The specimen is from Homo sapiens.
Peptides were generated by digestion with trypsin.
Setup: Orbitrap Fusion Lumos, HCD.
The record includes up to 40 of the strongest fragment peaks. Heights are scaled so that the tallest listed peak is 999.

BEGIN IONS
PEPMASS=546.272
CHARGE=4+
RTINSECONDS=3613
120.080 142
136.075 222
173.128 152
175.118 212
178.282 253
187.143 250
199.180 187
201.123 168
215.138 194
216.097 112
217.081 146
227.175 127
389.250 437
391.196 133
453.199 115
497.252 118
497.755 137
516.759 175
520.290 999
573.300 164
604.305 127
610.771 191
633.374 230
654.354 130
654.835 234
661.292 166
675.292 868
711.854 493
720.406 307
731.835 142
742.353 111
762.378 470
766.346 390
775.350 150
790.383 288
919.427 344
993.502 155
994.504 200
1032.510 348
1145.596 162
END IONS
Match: LIEHC[Carbamidomethyl]DHISDEISIMTLR
ID confidence: 0.99
Modified residues: carbamidomethylation on C5
Calculated mass: 2181.0558 Da
Matched intensity: 51%
Cleavages seen: 9 of 17
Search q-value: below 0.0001
Protein: FHF complex subunit HOOK interacting protein 2A (FHIP2A, Q5W0V3)
Measured neutral mass: 2181.059 Da
Interpreted peaks: [(173.128, "internal-IS-28"), (175.118, "y1"), (187.143, "internal-TL-28"), (199.180, "a2"), (201.123, "internal-IS"), (215.138, "internal-TL"), (227.175, "b2"), (389.250, "y3"), (453.199, "b7^2"), (520.290, "y4"), (610.771, "b10^2"), (633.374, "y5"), (675.292, "b11^2"), (720.406, "y6"), (731.835, "b12^2"), (766.346, "b13-18^2"), (775.350, "b13^2")]